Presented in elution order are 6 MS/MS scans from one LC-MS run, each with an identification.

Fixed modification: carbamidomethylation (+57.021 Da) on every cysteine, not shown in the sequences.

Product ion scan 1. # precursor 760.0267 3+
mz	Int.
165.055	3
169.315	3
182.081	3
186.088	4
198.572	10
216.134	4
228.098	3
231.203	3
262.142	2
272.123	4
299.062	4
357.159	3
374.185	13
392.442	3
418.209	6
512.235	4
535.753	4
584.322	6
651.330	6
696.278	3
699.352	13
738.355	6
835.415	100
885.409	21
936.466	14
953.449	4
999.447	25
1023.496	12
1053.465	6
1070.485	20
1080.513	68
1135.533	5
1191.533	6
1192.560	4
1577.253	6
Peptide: KMNPIDGENAQGSTPSSSSKDK - 0.99
Ion assignments: {"y8": 835.415, "y11": 1080.513, "b9": 999.447, "b8": 885.409, "b10": 1070.485, "y9": 936.466, "b3": 374.185, "b6": 699.352, "y10": 1023.496, "y7": 738.355, "b5": 584.322, "y6": 651.330, "y12-17": 1191.533, "b10-17": 1053.465, "y8(2+)": 418.209, "internal-PSS": 272.123, "internal-PIDGE": 512.235, "internal-NA": 186.088, "internal-SK": 216.134, "b10(2+)": 535.753, "b3-17": 357.159, "y2": 262.142}

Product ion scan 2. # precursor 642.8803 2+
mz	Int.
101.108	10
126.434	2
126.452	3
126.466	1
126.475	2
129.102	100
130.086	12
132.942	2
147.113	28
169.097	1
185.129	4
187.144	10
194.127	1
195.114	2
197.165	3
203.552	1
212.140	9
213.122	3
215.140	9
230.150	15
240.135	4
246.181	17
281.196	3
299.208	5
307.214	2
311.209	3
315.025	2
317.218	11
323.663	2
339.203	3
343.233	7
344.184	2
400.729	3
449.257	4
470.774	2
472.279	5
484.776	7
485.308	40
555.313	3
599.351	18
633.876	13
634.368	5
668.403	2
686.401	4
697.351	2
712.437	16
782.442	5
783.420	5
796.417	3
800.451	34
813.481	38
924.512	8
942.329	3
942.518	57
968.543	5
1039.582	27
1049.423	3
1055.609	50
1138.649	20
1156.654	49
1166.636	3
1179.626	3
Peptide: KTIETLNPAAVK - 0.99
Ion assignments: {"y1-18": 129.102, "y9": 942.518, "y10": 1055.609, "y11": 1156.654, "y5": 485.308, "y8": 813.481, "b7": 800.451, "y1": 147.113, "b10": 1039.582, "b11": 1138.649, "y6": 599.351, "y2": 246.181, "y7": 712.437, "b2": 230.150, "p-18(2+)": 633.876, "y1-17": 130.086, "y3": 317.218, "a1": 101.108, "internal-TI-28": 187.144, "b2-18": 212.140, "internal-TI": 215.140, "y9-18": 924.512, "b3": 343.233, "b9(2+)": 484.776, "y3-18": 299.208, "b9": 968.543, "p-17(2+)": 634.368, "b7-18": 782.442, "b4": 472.279, "b7-17": 783.420, "b6": 686.401, "internal-PAA": 240.135, "b8(2+)": 449.257, "internal-PAAV": 339.203, "b7(2+)": 400.729, "b2-17": 213.122, "b5-18": 555.313, "b6-18": 668.403, "internal-TIE": 344.184, "internal-PA": 169.097}

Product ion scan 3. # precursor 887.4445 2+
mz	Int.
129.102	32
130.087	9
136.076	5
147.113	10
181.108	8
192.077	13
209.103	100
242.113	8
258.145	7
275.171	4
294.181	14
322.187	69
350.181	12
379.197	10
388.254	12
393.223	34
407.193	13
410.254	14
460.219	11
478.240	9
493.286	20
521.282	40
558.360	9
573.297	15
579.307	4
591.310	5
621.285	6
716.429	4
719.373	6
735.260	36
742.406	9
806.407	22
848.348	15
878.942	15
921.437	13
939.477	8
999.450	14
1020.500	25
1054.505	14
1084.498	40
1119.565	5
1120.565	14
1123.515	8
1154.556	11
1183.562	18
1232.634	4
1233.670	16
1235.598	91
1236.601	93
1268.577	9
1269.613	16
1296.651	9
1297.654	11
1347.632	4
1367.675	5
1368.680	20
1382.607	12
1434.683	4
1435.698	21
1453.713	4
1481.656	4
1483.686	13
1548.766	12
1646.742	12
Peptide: TTGFALVYDSPEAM[Oxidation]KK - 0.99
Ion assignments: {"y9": 1084.498, "y1-18": 129.102, "y9-64": 1020.500, "y7": 806.407, "y4": 493.286, "y10": 1183.562, "b6-18": 573.297, "p-17(2+)": 878.942, "y8": 921.437, "b4": 407.193, "y11 isotope": 1297.654, "b5-18": 460.219, "y1": 147.113, "a4": 379.197, "y1-17": 130.087, "y11": 1296.651, "y7-64": 742.406, "b3-18": 242.113, "y6": 719.373, "Imm-Y": 136.076, "y10-64": 1119.565, "b6": 591.310, "y12": 1367.675, "b14-18": 1481.656}

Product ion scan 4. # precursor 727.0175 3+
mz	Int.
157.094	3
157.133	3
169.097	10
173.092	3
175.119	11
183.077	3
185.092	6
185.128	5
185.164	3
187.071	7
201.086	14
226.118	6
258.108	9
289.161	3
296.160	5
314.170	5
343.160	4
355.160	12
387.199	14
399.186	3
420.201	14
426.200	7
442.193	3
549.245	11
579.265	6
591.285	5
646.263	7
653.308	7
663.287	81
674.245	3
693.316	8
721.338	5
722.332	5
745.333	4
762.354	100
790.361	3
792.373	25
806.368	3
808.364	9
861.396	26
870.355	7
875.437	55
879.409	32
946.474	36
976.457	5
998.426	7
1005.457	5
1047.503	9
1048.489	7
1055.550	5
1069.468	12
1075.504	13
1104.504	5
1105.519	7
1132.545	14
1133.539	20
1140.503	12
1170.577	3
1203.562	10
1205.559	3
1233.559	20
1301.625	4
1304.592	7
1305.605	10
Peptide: APSHWGGVSPAGEALVNEMNR - 0.99
Ion assignments: {"y6": 762.354, "y5": 663.287, "y7": 875.437, "y8": 946.474, "b9": 879.409, "b9-18": 861.396, "b8": 792.373, "b13": 1233.559, "y10 isotope": 1133.539, "y3": 420.201, "y10": 1132.545, "y9": 1075.504, "internal-PAGE": 355.160, "y4": 549.245, "y1": 175.119, "y11": 1203.562, "b14 isotope": 1305.605, "b2": 169.097, "b11": 1047.503, "internal-AGE": 258.108, "b7": 693.316, "b14": 1304.592, "y5-17": 646.263, "internal-GE": 187.071, "internal-PAGEA": 426.200, "b5": 579.265, "internal-PAG": 226.118, "internal-PS": 185.092, "p-17(3+)": 721.338, "b10": 976.457, "internal-AL": 185.128, "b12": 1104.504, "y6-17": 745.333, "internal-VNE": 343.160, "a13": 1205.559, "internal-AL-28": 157.133, "y2": 289.161}
Likely co-fragmented peptide: EAIAAQM[Oxidation]MGFPDR (2+, m/z 726.83): b2 201.086, b3 314.170, y3 387.199, y5 591.285, y6 722.332

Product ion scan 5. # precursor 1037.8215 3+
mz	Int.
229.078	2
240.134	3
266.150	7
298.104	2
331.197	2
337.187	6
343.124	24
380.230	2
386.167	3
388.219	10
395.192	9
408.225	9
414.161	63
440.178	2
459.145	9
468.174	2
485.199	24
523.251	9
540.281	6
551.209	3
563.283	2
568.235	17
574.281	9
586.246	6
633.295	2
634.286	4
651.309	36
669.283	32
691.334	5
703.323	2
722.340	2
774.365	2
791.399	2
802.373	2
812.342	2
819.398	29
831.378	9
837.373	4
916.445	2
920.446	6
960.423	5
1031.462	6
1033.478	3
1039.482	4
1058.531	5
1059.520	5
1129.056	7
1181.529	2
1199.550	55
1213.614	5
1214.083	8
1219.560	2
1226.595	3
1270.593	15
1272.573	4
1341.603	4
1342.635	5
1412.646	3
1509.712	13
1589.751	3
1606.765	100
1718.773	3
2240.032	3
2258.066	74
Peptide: [Acetyl]-ADNAATTPAPPAEQQPPAAAPAAEGAEGEGPSK - 0.99
Ion assignments: {"y18": 1606.765, "b4": 414.161, "y13": 1199.550, "internal-PPAEQQ": 651.309, "b7-18": 669.283, "b3": 343.124, "b5": 485.199, "b6-18": 568.235, "y14": 1270.593, "y17": 1509.712, "y4": 388.219, "internal-PPAEQ": 523.251, "y6": 574.281, "internal-PPAE": 395.192, "y9": 831.378, "internal-PPAAA": 408.225, "internal-PAP": 266.150, "y11": 1031.462, "internal-APPA": 337.187, "b6": 586.246, "y10": 960.423, "b9-18": 837.373, "y24-17": 2240.032, "internal-PAA": 240.134, "a4": 386.167, "y18-17": 1589.751, "y7": 703.323, "y3": 331.197, "b5-17": 468.174, "internal-PAPPAE": 563.283, "y8": 774.365, "y13-18": 1181.529, "b2": 229.078}

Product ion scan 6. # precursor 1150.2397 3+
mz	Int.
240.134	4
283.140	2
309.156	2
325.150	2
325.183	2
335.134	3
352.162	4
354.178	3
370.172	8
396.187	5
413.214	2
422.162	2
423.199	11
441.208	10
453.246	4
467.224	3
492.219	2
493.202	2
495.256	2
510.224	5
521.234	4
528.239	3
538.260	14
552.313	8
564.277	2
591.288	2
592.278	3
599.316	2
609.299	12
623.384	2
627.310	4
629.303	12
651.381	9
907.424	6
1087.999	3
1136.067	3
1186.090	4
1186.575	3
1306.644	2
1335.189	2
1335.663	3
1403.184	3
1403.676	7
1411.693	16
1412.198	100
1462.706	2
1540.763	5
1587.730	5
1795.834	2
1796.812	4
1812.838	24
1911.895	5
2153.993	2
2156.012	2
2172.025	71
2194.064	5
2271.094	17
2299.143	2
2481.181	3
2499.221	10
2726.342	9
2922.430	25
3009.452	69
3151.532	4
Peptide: SGGPAASVPGGLQVVPYVPQPAGGSFGNRDYYQR - 0.90
Ion assignments: {"y19": 2172.025, "y16": 1812.838, "y20": 2271.094, "y26(2+)": 1411.693, "y4": 629.303, "b8-18": 609.299, "b6-18": 423.199, "b6": 441.208, "b5": 370.172, "internal-PGGLQV": 552.313, "y26-17(2+) isotope": 1403.676, "y17": 1911.895, "y14": 1587.730, "b7-18": 510.224, "b5-18": 352.162, "internal-PGGLQ": 453.246, "b8": 627.310, "internal-PAA": 240.134, "b7": 528.239, "internal-QPAG": 354.178, "y26-17(2+)": 1403.184, "y22-17": 2481.181, "a8": 599.316, "a6": 413.214, "y19-18": 2153.993, "internal-GGPA": 283.140}

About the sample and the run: In terms of species, the sample is from Sordaria macrospora. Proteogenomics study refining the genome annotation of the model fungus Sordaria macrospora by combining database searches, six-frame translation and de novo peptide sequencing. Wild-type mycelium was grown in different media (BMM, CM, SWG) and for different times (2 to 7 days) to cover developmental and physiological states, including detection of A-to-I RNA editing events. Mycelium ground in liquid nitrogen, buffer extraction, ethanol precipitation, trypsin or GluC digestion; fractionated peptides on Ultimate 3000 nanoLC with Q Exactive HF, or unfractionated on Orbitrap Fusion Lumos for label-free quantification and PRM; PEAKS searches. Sample details: strain: R19027 (wild type); genotype: wild type; genome: PRJNA391581; material: mycelium; time: 7 days; medium: BMM liquid medium; method: trypsin digestion, pH 8. For digestion, trypsin was used.